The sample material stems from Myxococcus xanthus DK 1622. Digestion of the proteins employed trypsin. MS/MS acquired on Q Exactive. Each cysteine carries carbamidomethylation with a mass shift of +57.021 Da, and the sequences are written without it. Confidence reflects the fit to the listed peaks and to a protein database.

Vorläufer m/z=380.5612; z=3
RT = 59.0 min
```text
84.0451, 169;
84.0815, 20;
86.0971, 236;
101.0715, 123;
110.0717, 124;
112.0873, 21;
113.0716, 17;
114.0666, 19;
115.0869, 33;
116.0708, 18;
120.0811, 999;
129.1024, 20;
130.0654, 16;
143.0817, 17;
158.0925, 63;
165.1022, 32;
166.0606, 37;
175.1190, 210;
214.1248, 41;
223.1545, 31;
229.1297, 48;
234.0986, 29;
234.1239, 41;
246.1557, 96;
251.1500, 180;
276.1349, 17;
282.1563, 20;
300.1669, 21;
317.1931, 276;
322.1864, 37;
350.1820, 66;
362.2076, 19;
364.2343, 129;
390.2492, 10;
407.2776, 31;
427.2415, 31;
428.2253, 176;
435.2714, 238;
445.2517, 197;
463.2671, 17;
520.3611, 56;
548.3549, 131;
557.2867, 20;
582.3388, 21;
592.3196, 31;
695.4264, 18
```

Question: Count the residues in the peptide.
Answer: A total of 10 residues.

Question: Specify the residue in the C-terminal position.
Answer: R, that is, arginine.

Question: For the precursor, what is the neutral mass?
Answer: The calculation (m/z − 1.00728) × 3 returns 1138.662 Da.

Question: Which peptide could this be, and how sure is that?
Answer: IHLALFQAAR (confidence 99%)

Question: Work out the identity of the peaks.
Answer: 120.0811 is imm(F) | 317.1931 is y3 | 435.2714 is b4 | 86.0971 is imm(L/I) | 175.1190 is y1 | 445.2517 is y4 | 251.1500 is b2 | 428.2253 is y4-NH3 | 84.0451 is imm(Q-NH3) | 548.3549 is b5 | 364.2343 is b3 | 110.0717 is imm(H) | 101.0715 is imm(Q) | 246.1557 is y2 | 158.0925 is y1-NH3 | 520.3611 is a5 | 229.1297 is y2-NH3 | 322.1864 is int(HLA) | 115.0869 is int(AA-CO) | 427.2415 is y4-H2O | 223.1545 is a2 | 592.3196 is y5 | 407.2776 is a4 | 112.0873 is imm(R-NH3) | 300.1669 is y3-NH3 | 695.4264 is b6 | 276.1349 is int(FQ) | 143.0817 is int(AA)

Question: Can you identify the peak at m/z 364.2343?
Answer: mz=364.2343; ion=b3; description=the first 3 residues (IHL), charge 1+

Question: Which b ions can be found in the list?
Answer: b2, b3, b4, b5 and b6.

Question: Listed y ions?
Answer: y1, y2, y3, y4 and y5.

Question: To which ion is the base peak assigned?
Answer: At m/z 120.0811: imm(F), corresponding to the immonium ion of phenylalanine.